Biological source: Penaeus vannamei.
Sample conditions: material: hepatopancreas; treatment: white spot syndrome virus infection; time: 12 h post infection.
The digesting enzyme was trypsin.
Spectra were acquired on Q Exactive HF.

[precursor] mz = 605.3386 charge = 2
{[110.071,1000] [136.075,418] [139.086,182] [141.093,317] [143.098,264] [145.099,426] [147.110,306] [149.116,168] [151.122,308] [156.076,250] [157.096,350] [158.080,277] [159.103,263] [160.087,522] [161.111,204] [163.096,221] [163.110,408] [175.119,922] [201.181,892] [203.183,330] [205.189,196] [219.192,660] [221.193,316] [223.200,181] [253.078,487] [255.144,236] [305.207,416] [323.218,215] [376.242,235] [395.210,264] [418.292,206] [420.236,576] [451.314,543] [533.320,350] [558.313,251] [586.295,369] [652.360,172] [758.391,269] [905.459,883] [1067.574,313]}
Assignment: [+304.2054]-FAEHVFR
Confidence in the match: strong, 95%
Modified residues: an iTRAQ 8-plex tag on the N-terminus
Mass error: +1.4 ppm
Explained intensity: 19%
Cleavages seen: 4 of 6
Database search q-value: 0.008
From protein: Putative Ca2+ sensor (C7M84_016142, A0A423SNS5)
Taxon: Penaeus vannamei
Residues the ladder does not order: A2-E3, V5-F6
Fragment annotation:
110.071	immonium H
175.119	y1
395.210	b4++
558.313	y4
652.360	b3
758.391	y6